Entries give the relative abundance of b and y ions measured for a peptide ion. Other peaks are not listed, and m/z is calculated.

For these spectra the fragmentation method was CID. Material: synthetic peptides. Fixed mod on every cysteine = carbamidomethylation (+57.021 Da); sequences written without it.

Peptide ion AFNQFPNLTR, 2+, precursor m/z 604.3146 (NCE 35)
175.1190	40	y1
219.1128	80	b2
276.1666	170	y2
300.6768	10	y5 2+
333.1557	100	b3
374.2110	20	y6 2+
389.2507	90	y3
461.2143	340	b4
495.2618	809	y8 2+
503.2936	100	y4
568.7960	150	y9 2+
600.3464	599	y5
705.3355	60	b6
747.4148	999	y6
819.3784	40	b7
875.4734	280	y7
932.4625	90	b8
989.5163	200	y8
1033.5101	70	b9

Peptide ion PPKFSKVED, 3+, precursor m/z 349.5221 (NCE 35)
134.0448	130	y1
195.1128	10	b2
235.6417	30	b4 2+
323.2078	60	b3
343.2052	250	b6 2+
362.6792	30	y6 2+
392.7394	60	b7 2+
426.7267	40	y7 2+
457.2607	320	b8 2+
475.2531	999	y8 2+
490.2508	30	y4
577.2828	60	y5
685.4032	10	b6
724.3512	80	y6

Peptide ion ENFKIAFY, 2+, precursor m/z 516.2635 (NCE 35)
182.0812	536	y1
244.0928	42	b2
329.1496	999	y2
391.1612	21	b3
394.7207	53	y6 2+
400.1867	147	y3
425.7265	137	b7 2+
451.7422	21	y7 2+
632.3402	21	b5
641.3657	168	y5
703.3774	95	b6
788.4341	137	y6
850.4457	179	b7

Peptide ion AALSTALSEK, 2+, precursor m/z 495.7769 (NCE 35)
143.0815	51	b2
147.1128	41	y1
256.1656	288	b3
276.1554	51	y2
324.6818	62	y6 2+
343.1976	175	b4
363.1874	412	y3
368.1978	21	y7 2+
424.7398	834	y8 2+
444.2453	82	b5
460.2584	51	y9 2+
476.2715	268	y4
515.2824	113	b6
547.3086	330	y5
628.3665	185	b7
648.3563	443	y6
715.3985	124	b8
735.3883	999	y7
844.4411	113	b9
848.4724	639	y8
919.5095	21	y9

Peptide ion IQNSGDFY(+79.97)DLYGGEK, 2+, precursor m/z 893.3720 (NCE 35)
276.1554	40	y2
333.1768	60	y3
356.1928	100	b3
390.1983	509	y4
391.1900	130	y7 2+
443.2249	70	b4
500.2463	80	b5
512.7048	40	y8 2+
553.2617	410	y5
586.2390	40	y9 2+
615.2733	240	b6
643.7525	50	y10 2+
666.3457	270	y6
672.2632	30	y11 2+
715.7792	120	y12 2+
762.3417	280	b7
772.8007	480	y13 2+
781.3727	519	y7
836.8300	380	y14 2+
1005.3713	90	b8
1024.4023	669	y8
1120.3983	170	b9
1171.4707	699	y9
1233.4824	170	b10
1286.4977	360	y10
1343.5192	619	y11
1396.5457	300	b11
1430.5511	410	y12
1453.5671	20	b12
1510.5886	90	b13
1544.5941	999	y13
1639.6312	90	b14

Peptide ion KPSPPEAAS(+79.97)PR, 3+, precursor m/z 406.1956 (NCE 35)
136.5895	20	y2 2+
157.0972	40	b3 2+
175.1190	190	y1
205.6235	50	b4 2+
226.1550	939	b2
254.1499	599	b5 2+
255.6072	310	y4 2+
272.1717	250	y2
291.1258	839	y5 2+
313.1870	999	b3
318.6712	769	b6 2+
354.1898	859	b7 2+
355.6471	70	y6 2+
389.7083	220	b8 2+
410.2398	320	b4
439.1701	230	y3
452.6999	200	y8 2+
473.2075	80	b9 2+
496.2159	939	y9 2+
507.2926	90	b5
510.2072	709	y4
521.7339	110	b10 2+
544.7422	100	y10 2+
581.2443	969	y5
636.3351	450	b6
707.3723	110	b7
710.2869	100	y6
807.3397	20	y7

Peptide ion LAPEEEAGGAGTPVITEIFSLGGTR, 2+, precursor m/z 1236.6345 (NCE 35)
390.2096	60	y4
503.2936	30	y5
590.3256	100	y6
669.3090	20	b6
737.3940	160	y7
740.3461	50	b7
797.3676	30	b8
850.4781	90	y8
854.3890	60	b9
925.4261	170	b10
979.5208	80	y9
982.4476	50	b11
1031.5262	10	y21 2+
1080.5684	260	y10
1083.4952	190	b12
1144.5739	999	y23 2+
1180.0924	10	y24 2+
1180.5481	20	b13
1193.6525	200	y11
1279.6165	40	b14
1292.7208	20	y12
1389.7737	929	y13
1392.7006	70	b15
1490.8213	130	y14
1493.7482	20	b16
1547.8428	500	y15
1618.8799	100	y16
1622.7908	20	b17
1675.9014	100	y17
1732.9229	170	y18
1735.8749	40	b18
1803.9600	70	y19
1882.9432	30	b19
1933.0026	20	y20

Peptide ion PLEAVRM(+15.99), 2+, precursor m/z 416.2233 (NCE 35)
166.0532	30	y1
211.1441	330	b2
322.1544	70	y2
333.7003	50	b6 2+
340.1867	150	b3
367.6969	20	y6 2+
411.2238	20	b4
421.2228	40	y3
492.2599	290	y4
510.2922	30	b5
621.3025	999	y5
666.3933	60	b6
734.3865	150	y6

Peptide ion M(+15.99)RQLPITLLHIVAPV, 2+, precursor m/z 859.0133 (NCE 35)
485.2811	10	b8 2+
541.8232	20	b9 2+
610.3526	240	b10 2+
635.3875	40	y6
666.8947	330	b11 2+
716.4289	500	b12 2+
748.4716	10	y7
751.9474	999	b13 2+
755.4233	20	b6
800.4738	20	b14 2+
969.5550	20	b8
1082.6390	80	b9
1219.6980	20	b10
1431.8505	10	b12
1502.8876	20	b13